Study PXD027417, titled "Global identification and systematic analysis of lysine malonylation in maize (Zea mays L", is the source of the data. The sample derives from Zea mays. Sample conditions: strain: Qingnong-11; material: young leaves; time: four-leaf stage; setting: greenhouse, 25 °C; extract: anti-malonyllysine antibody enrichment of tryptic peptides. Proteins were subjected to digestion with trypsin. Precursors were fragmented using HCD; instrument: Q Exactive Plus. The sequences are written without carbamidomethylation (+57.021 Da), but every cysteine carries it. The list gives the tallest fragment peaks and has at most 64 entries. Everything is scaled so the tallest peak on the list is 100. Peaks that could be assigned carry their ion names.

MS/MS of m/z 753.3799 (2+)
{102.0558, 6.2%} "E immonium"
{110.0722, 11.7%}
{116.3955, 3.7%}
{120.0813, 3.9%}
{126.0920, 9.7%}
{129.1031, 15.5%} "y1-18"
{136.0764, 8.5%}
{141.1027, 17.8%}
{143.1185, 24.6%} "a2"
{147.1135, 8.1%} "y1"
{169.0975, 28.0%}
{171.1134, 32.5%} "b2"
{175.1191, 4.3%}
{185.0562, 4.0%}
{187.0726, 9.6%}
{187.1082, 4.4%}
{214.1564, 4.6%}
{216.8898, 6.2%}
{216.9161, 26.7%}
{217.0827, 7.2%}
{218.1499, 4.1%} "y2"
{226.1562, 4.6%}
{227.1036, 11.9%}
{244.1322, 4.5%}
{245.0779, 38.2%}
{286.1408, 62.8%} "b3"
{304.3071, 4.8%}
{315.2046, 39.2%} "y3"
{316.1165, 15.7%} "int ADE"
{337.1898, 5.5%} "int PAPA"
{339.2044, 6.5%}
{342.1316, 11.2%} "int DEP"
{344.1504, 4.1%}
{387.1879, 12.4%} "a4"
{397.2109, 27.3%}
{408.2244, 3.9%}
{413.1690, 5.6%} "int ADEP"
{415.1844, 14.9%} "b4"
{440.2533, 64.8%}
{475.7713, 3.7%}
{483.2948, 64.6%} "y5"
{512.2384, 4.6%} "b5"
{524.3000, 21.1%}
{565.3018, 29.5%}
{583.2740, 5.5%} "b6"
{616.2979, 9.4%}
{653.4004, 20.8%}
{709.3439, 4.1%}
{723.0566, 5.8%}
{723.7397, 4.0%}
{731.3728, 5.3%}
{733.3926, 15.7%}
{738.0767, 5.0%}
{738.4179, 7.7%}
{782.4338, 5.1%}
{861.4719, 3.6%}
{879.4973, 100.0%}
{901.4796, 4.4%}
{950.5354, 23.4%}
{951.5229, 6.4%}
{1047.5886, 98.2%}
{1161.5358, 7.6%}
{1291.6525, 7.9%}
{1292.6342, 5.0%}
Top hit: VADEPAPEK[Malonyl]PAPAK (confidence 99%)
Mass error: +2.9 ppm; Intensity explained: 32%; Bonds covered: 9 of 13; Observed mass: 1504.745 Da; Stretches of unproven order: V1-A2, P7-K9, P10-A11